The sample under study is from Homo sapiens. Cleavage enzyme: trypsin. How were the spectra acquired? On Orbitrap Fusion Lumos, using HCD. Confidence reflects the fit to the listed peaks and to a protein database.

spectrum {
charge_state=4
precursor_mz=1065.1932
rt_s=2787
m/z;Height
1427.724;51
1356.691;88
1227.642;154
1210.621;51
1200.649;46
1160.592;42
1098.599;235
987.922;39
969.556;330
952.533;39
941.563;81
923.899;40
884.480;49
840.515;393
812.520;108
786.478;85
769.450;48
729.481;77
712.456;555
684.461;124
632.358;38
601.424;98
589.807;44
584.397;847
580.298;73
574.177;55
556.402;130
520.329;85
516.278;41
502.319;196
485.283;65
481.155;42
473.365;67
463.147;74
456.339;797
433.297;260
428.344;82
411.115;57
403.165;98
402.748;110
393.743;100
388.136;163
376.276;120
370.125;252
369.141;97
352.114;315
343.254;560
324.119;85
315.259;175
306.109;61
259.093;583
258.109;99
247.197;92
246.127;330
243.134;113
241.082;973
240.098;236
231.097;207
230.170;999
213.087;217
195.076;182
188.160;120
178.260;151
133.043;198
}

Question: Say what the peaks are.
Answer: 230.17 = intact tag, 241.08 = int EE-H2O, 584.40 = b3, 456.34 = b2, 259.09 = int EE, 343.25 = b1, 712.46 = b4, 840.52 = b5, 969.56 = b6, 433.30 = y2, 370.13 = int EEE-H2O, 240.10 = int QE-H2O, 1098.60 = b7, 231.10 = int EE-CO, 133.04 = C(cam) immonium, 502.32 = y3-H3PO4, 315.26 = a1, 388.14 = int EEE, 1227.64 = b8, 556.40 = a3, 684.46 = a4, 376.28 = y1, 243.13 = int LE, 812.52 = a5, 393.74 = y5-H3PO4++, 258.11 = int QE, 403.17 = int C[Carbamidomethyl]LE, 1356.69 = b9, 786.48 = y5-H3PO4, 428.34 = a2, 941.56 = a6, 580.30 = y8-H3PO4++, 1210.62 = b8-NH3, 1427.72 = b10, 952.53 = b6-NH3

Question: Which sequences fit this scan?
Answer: [TMT6plex]-LLQQQEEEEAC[Carbamidomethyl]LEEEEEEEDS[Phospho]DEEDQRS[Phospho]GK[TMT6plex], probability 99%

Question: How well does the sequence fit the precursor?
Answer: The theoretical value, m/z 1065.1921, yields a relative error of +1.0 ppm.

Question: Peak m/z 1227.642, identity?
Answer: Identity of m/z 1227.642: b8 - the first 8 residues (LLQQQEEE), charge 1+.

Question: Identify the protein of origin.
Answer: Coiled-coil domain-containing protein 97 (CCDC97, Q96F63), residues 237 to 266.